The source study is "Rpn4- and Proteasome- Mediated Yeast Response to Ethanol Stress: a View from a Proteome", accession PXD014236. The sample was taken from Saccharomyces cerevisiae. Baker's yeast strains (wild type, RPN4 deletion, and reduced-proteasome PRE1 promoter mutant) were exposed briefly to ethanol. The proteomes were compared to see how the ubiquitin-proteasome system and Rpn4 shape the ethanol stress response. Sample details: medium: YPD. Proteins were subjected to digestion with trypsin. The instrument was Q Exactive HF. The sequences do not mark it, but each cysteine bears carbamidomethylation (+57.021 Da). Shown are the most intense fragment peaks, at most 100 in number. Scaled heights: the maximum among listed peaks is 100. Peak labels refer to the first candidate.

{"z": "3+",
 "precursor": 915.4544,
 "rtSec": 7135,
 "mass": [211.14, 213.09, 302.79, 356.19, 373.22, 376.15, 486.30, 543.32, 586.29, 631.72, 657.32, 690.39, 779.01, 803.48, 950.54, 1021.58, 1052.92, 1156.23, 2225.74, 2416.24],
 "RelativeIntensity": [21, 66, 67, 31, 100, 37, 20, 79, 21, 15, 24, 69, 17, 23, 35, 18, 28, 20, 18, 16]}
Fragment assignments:
373.22  y3 +PTR
486.30  y4 +I
543.32  y5 +G
690.39  y6 +F
803.48  y7 +L
950.54  y8 +F
1021.58  y9 +A
213.09  b2 +PD
376.15  b3 +Y
586.29  b5 +PI
657.32  b6 +A
356.19  y3-NH3
211.14  PI internal
Best hit: PDYPIATQDTLTEYDAFLFGIPTR - 90%
Modified residues: none; Chemical formula: C127H186N28O40; Monoisotopic mass: 2743.3381 Da; Mass error: +1.2 ppm; Protein: Protoplast secreted protein 2 (PST2, Q12335); Protein's organism: Saccharomyces cerevisiae; Precursor neutral mass: 2743.341 Da